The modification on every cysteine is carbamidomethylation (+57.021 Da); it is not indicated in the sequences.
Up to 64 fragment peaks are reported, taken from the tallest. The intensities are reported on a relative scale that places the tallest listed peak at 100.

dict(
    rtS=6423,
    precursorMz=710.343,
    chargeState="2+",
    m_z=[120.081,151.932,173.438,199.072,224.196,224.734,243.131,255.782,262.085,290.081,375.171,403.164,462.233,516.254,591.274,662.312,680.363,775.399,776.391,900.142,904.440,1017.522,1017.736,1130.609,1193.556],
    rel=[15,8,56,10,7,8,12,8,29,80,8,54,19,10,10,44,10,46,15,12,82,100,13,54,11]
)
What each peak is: y4 (462.233), y5 (591.274), y6 (662.312), y7 (775.399), y8 (904.440), y9 (1017.522), y10 (1130.609), b2 (290.081), b3 (403.164), b4 (516.254), a2 (262.085), a3 (375.171)
Call: CEILELAEEGTR
Confidence: confident
PTMs: only the fixed ones
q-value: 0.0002
Taxon: Mus musculus
Neutral mass: 1418.671 Da
Residues whose order the peaks leave open: C1-E2, E9-R12

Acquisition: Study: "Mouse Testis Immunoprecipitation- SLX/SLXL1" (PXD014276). Taxon: Mus musculus. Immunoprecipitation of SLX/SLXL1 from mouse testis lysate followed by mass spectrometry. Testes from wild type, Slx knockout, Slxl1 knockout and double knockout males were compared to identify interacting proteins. Conditions of this sample: material: testis lysate; treatment: SLX/SLXL1 antibody immunoprecipitation. Protease: trypsin. Tandem mass spectra were obtained by HCD.